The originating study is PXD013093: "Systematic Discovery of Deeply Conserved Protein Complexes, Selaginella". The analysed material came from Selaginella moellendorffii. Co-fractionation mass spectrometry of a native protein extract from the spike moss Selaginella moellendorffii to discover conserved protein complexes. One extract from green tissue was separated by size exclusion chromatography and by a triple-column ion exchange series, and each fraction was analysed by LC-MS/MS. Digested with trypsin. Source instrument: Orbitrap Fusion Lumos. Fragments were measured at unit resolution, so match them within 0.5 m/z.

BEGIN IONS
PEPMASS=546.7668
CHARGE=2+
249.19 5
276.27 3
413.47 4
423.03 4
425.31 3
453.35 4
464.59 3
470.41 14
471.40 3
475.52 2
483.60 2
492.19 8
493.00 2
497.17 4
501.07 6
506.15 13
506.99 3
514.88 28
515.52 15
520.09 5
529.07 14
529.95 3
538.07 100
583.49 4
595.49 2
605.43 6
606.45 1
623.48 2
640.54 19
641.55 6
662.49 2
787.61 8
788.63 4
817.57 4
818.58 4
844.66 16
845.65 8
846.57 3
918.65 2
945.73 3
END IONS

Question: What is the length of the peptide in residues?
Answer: The peptide is 10 residues long.

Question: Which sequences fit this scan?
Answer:
  M(ox)TGFGLGHTR, probability 99%

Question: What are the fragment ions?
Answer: 249.19 [b2], 276.27 [y2], 413.47 [y3], 423.03 [y8 2+], 425.31 [a4], 470.41 [y4], 471.40 [y4 iso1], 538.07 [parent-H2O 2+], 583.49 [y5], 595.49 [a6], 605.43 [b6-H2O], 640.54 [y6], 641.55 [y6 iso1], 662.49 [b7-H2O], 787.61 [y7], 788.63 [y7 iso1], 817.57 [b8], 844.66 [y8], 845.65 [y8 iso1], 918.65 [b9], 945.73 [y9]

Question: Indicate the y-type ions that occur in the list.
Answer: y2, y3, y4, y5, y6, y7, y8 and y9.

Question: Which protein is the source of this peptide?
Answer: ATP synthase subunit alpha (atp1, F2YIA2), residues 16 to 25.